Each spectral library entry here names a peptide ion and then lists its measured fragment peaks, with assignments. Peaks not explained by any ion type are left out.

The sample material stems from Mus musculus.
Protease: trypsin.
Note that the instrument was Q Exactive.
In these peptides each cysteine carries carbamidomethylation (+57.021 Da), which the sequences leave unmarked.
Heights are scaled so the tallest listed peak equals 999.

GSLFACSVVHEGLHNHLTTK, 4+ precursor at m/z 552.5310
1286.651; 235 = y(11)
1149.599; 254 = y(10)
1020.556; 366 = y(9)
850.449; 243 = y(7)
786.416; 345 = y(14) 2+
713.399; 241 = y(6)
693.367; 226 = y(12) 2+
643.831; 213 = y(11) 2+
599.349; 256 = y(5)
349.206; 470 = y(3)
347.137; 196 = int CSV
258.143; 272 = b(3)
240.133; 999 = b(3)-H2O
Reliability: 99%